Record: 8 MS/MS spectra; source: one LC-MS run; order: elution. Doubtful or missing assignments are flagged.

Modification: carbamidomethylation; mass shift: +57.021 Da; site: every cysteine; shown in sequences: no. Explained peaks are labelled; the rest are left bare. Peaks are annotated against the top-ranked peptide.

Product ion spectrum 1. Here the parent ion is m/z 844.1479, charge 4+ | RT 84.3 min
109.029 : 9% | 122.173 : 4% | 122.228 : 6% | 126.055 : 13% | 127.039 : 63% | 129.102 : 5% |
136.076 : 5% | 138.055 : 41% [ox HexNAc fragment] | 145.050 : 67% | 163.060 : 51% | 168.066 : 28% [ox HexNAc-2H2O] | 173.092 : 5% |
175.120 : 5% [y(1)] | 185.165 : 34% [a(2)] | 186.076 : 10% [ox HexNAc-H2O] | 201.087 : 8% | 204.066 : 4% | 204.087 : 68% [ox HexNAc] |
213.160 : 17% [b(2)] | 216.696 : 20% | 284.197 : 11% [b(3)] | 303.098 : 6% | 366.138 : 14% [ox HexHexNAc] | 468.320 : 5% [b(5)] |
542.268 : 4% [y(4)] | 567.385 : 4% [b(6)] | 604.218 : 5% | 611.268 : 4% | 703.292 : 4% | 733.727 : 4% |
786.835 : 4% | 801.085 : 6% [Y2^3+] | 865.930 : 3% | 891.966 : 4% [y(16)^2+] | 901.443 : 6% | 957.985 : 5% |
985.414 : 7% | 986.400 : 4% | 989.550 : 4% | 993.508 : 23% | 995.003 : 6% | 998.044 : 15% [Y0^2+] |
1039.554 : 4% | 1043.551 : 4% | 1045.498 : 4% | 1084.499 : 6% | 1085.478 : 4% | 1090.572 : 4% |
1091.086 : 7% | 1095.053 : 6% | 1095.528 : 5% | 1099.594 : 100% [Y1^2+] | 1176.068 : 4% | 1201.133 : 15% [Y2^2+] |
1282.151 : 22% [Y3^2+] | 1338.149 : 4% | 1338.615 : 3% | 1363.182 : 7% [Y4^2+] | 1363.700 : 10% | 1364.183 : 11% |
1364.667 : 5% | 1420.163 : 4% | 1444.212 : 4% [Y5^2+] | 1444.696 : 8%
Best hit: LVALAVIDEKN[+1378.4757]TSVEHTR
Est. probability: 0.90
Share of listed intensity explained: 49% | Backbone bonds with an ion: 6 of 17 | From protein: Protein disulfide-isomerase TMX3 (TMX3, Q96JJ7) | Protein positions: 248-265 | Neutral mass: 3372.562 Da | Stretches of unproven order: L1-V2, L4-A5, I7-V14, E15-T17

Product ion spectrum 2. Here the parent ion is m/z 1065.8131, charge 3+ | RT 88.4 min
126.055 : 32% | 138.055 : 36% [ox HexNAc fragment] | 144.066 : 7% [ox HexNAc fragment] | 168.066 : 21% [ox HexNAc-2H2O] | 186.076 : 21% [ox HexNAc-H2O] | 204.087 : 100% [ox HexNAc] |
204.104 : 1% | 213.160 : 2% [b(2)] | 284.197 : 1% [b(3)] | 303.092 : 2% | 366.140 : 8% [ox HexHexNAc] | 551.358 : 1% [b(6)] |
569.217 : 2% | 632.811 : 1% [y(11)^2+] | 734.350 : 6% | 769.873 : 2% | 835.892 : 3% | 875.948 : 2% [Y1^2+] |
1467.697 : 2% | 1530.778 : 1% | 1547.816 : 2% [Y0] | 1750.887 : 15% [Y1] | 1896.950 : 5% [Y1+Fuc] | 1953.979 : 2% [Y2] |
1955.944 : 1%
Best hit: VLAPGIYVCN[+1647.6132]ATNR
Est. probability: 0.90
Share of listed intensity explained: 81% | Backbone bonds with an ion: 3 of 13 | From protein: Intercellular adhesion molecule 5 (ICAM5, Q9UMF0) | Protein positions: 637-650 | Neutral mass: 3194.417 Da | Stretches of unproven order: V1-L2, P4-I6, Y7-R14

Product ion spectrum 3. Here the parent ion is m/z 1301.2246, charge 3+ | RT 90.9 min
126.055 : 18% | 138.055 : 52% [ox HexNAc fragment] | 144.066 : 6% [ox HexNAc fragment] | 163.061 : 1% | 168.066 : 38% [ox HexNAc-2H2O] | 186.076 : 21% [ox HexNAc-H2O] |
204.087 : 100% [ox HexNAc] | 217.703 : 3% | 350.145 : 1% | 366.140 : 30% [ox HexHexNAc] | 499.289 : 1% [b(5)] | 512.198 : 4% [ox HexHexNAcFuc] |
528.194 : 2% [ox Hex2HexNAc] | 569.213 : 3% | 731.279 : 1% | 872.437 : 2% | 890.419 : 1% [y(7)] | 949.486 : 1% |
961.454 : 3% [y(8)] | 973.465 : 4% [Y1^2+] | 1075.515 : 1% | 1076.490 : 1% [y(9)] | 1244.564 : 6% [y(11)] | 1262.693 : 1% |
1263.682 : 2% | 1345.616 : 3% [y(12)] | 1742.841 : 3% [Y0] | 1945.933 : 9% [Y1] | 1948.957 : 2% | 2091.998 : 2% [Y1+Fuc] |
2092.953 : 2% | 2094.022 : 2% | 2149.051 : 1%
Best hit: IGNITPADAGTYYCVK, glycosylated (about 2159 Da of glycan, composition uncertain)
Est. probability: 0.90
Neutral mass: 3900.652 Da

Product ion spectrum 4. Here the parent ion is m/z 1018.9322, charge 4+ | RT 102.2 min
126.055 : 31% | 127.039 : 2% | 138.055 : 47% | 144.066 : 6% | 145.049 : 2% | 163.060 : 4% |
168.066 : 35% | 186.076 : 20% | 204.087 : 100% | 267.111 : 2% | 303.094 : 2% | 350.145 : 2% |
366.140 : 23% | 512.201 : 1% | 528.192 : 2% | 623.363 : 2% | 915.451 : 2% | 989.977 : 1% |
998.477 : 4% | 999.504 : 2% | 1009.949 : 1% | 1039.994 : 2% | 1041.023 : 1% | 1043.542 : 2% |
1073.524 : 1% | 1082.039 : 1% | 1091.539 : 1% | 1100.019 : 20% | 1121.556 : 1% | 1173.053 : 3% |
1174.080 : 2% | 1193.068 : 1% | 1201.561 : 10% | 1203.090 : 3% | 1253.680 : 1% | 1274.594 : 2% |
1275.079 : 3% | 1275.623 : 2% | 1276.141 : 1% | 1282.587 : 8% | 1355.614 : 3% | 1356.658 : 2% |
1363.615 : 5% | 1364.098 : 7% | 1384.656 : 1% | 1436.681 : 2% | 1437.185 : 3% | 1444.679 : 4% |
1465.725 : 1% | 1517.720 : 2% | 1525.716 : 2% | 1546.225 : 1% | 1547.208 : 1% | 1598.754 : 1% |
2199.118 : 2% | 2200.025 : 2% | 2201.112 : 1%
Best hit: unknown
Neutral mass: 4071.700 Da

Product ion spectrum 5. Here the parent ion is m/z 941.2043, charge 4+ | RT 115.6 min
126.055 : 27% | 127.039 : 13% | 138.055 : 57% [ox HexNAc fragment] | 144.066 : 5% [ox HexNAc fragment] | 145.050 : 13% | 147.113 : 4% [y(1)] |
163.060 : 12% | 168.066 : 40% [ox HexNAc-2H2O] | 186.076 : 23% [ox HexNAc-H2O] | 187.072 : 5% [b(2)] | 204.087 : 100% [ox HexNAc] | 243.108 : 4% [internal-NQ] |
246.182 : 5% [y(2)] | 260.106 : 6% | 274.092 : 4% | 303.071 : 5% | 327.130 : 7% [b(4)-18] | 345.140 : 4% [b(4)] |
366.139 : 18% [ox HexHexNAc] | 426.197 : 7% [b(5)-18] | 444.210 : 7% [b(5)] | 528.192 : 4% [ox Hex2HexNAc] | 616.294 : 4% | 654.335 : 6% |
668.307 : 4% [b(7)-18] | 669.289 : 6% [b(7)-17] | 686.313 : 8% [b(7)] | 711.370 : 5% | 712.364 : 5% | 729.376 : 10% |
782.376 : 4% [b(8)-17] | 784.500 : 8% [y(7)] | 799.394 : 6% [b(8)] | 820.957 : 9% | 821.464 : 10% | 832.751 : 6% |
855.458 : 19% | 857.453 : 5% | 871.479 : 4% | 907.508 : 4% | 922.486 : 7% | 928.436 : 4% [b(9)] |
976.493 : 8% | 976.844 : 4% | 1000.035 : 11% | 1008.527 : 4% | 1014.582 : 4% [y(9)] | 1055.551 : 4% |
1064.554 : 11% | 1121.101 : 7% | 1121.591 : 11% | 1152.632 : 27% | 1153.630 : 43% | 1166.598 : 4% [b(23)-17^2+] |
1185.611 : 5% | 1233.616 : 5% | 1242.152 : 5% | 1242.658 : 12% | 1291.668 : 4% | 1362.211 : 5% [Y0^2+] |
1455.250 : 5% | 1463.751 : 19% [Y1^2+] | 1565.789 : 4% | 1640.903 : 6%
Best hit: ADGTVNQIEGEATPVNLTEPAKLEVK carrying about 1038 Da of N-glycan of unsettled composition
Est. probability: 0.90
Neutral mass: 3760.788 Da

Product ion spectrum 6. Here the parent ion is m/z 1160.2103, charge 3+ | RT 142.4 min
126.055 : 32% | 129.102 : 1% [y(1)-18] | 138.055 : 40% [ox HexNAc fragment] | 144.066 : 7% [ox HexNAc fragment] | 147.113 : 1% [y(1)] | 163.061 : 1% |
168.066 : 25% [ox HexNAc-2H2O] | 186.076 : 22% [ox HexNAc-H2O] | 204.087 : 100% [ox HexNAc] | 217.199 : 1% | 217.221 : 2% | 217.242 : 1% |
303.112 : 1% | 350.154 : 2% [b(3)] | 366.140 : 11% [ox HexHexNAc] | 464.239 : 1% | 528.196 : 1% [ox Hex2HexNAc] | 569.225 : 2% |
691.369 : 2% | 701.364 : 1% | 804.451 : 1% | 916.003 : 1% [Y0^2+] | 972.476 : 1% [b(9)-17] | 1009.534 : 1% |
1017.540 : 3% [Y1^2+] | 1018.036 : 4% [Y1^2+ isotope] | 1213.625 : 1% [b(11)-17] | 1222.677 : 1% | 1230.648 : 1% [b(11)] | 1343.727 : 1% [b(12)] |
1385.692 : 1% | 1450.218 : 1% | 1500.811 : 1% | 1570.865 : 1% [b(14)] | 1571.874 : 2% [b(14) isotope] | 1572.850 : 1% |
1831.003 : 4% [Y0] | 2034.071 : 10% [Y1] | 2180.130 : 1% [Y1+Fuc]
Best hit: FAMLANNNLQILNIN[+1647.6132]K
Est. probability: 0.90
Share of listed intensity explained: 82% | Backbone bonds with an ion: 5 of 15 | From protein: Neural cell adhesion molecule 2 (NCAM2, O15394) | Protein positions: 163-178 | Neutral mass: 3477.609 Da | Stretches of unproven order: F1-M3, L4-I11, N13-I14

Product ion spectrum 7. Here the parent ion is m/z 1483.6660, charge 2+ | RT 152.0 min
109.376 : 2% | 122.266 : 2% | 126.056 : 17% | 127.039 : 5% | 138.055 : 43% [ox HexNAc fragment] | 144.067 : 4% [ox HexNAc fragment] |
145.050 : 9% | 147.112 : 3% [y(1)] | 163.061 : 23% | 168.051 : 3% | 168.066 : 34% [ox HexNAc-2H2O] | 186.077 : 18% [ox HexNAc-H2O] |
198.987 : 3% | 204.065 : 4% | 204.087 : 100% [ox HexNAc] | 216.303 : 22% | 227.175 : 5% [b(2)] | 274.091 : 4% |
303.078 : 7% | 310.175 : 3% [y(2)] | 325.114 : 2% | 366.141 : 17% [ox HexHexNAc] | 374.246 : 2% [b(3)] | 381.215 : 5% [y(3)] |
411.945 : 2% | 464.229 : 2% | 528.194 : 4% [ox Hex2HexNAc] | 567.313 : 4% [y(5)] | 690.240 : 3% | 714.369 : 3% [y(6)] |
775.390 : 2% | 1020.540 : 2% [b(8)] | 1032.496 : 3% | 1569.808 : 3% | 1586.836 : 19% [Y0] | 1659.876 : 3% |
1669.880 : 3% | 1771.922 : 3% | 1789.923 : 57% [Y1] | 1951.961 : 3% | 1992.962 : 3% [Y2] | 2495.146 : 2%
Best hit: ILFWAQN[+1378.4757]FSVAYK picked at isotope +1
Est. probability: 0.90
Share of listed intensity explained: 71% | Backbone bonds with an ion: 7 of 12 | From protein: V-type proton ATPase subunit S1 (ATP6AP1, Q15904) | Protein positions: 267-279 | Neutral mass: 2965.317 Da (M+1 peak) | Stretches of unproven order: W4-N7, S9-V10

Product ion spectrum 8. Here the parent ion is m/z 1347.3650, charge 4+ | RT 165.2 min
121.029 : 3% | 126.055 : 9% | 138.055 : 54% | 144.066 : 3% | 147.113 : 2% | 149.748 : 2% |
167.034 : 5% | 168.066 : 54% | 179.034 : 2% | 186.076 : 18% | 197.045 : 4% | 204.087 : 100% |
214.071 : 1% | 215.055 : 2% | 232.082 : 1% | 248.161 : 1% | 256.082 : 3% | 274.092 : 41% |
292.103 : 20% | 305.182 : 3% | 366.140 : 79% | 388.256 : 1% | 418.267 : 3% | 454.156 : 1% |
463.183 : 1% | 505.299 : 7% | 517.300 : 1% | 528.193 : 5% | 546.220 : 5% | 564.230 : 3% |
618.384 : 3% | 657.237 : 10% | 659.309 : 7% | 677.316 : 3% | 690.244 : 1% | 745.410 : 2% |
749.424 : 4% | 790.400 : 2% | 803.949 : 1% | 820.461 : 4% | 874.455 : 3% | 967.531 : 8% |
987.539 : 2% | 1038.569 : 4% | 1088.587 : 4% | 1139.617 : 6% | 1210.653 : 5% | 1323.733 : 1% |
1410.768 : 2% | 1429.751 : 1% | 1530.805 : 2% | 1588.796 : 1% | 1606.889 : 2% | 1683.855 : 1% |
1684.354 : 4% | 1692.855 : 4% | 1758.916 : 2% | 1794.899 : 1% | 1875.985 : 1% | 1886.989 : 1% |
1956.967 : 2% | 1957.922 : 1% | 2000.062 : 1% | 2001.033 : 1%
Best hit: no peptide assigned
Neutral mass: 5385.431 Da

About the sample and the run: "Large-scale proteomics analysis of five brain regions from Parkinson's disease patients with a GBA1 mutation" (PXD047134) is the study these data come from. Organism: Homo sapiens. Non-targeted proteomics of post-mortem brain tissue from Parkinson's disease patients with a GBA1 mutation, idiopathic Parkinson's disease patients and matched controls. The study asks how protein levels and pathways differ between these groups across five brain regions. The sample: material: brain tissue; clinical group: idiopathic Parkinson's disease. Digest: trypsin. Mass spectrometer: Q Exactive HF. Fragmentation method: HCD.